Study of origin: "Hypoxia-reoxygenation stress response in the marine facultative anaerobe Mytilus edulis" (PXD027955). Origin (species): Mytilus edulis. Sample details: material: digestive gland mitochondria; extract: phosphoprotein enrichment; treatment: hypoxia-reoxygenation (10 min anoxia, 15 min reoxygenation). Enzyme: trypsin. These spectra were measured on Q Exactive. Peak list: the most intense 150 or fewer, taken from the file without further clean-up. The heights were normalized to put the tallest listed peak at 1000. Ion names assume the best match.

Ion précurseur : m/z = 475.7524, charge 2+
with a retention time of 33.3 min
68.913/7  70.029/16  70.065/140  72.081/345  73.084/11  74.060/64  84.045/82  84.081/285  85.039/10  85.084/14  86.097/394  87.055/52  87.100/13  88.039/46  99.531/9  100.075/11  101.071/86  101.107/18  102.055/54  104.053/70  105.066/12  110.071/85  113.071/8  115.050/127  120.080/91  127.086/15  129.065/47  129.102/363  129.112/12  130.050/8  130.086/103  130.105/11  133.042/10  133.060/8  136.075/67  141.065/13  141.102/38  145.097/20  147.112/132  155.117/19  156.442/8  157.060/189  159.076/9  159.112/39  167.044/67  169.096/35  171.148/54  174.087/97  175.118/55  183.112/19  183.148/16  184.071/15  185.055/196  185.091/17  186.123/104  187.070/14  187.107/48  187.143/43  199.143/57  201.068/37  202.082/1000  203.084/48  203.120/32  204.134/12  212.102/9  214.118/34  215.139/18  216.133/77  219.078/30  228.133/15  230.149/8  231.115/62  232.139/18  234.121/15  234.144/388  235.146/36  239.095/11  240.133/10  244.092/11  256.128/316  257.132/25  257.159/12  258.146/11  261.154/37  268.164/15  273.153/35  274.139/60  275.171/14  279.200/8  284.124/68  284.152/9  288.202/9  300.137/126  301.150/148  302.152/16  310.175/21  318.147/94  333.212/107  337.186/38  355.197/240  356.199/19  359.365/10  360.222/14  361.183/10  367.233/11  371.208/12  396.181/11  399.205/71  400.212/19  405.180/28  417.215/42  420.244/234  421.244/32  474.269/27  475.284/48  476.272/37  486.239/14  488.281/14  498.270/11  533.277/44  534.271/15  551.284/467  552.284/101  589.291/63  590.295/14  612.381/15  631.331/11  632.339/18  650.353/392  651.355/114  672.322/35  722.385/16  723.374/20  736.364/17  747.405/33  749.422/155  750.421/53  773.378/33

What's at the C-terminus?
K (lysine).

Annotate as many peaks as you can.
72.081 [imm V]; 73.084 [imm V M+1]; 84.081 [imm K-NH3]; 85.084 [imm K-NH3 M+1]; 87.055 [imm N]; 101.107 [imm K]; 104.053 [imm M]; 129.102 [y1-H2O]; 130.086 [y1-NH3]; 147.112 [y1]; 159.112 [internal-SV-CO]; 169.096 [internal-SV-H2O]; 171.148 [internal-VV-CO]; 174.087 [a2]; 184.071 [b2-H2O]; 185.055 [b2-NH3]; 186.123 [internal-NV-CO]; 187.107 [internal-SV]; 199.143 [internal-VV]; 201.068 [internal-MS-H2O]; 202.082 [b2]; 203.084 [b2 M+1]; 203.120 [internal-VM-CO]; 214.118 [internal-NV]; 216.133 [y2-H2O]; 219.078 [internal-MS]; 231.115 [internal-VM]; 234.144 [y2]; 235.146 [y2 M+1]; 256.128 [internal-SVS-H2O]; 257.132 [internal-SVS-H2O M+1]; 273.153 [a3]; 274.139 [internal-SVS]; 284.124 [b3-NH3]; 300.137 [internal-VMS-H2O]; 301.150 [b3]; 302.152 [b3 M+1]; 318.147 [internal-VMS]; 333.212 [y3]; 405.180 [internal-MSVS]; 417.215 [internal-VVMS]; 420.244 [y4]; 421.244 [y4 M+1]; 533.277 [y5-H2O]; 551.284 [y5]; 552.284 [y5 M+1]; 632.339 [y6-H2O]; 650.353 [y6]; 651.355 [y6 M+1]; 749.422 [y7]; 750.421 [y7 M+1]

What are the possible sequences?
SNVVMSVSK
Conf.: 99%

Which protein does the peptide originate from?
ATP8 (F8R4Z3), residues 69 to 77; it is shared, with other genes numbering 1.

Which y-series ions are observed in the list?
y1, y2, y3, y4, y5, y6 and y7.